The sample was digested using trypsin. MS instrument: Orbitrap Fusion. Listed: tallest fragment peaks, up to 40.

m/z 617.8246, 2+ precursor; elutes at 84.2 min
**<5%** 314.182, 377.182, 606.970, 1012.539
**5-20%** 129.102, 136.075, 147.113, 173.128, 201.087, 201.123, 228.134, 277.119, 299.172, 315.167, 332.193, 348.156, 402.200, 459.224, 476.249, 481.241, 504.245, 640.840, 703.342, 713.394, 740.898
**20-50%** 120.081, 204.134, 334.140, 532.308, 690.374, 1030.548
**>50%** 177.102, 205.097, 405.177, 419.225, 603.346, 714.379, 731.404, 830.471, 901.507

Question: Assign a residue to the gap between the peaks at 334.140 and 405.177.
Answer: The interval measures 71.037 and matches alanine (A), residue mass 71.037.

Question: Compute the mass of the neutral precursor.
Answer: Computed: 1233.635 Da. Method: (m/z − 1.00728) × 2.

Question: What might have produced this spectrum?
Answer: GFEAVQALSQGK (confident)

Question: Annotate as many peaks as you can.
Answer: 120.081 (immonium F); 129.102 (y_1-H2O); 147.113 (y_1); 173.128 (int(LS-CO)); 177.102 (a_2); 201.087 (int(EA)); 201.123 (int(LS)); 204.134 (y_2); 205.097 (b_2); 228.134 (int(VQ)); 277.119 (int(FE)); 299.172 (int(AVQ)); 314.182 (y_3-H2O); 315.167 (y_3-NH3); 332.193 (y_3); 334.140 (b_3); 348.156 (int(FEA)); 377.182 (a_4); 402.200 (y_4-NH3); 405.177 (b_4); 419.225 (y_4); 476.249 (a_5); 504.245 (b_5); 532.308 (y_5); 603.346 (y_6); 703.342 (b_7); 713.394 (y_7-H2O); 714.379 (y_7-NH3); 731.404 (y_7); 830.471 (y_8); 901.507 (y_9); 1012.539 (y_10-H2O); 1030.548 (y_10)

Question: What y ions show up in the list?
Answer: y1, y2, y3, y4, y5, y6, y7, y8, y9 and y10.

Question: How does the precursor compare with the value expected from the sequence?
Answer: Using the theoretical m/z of 617.8250, one obtains an error of -0.6 ppm.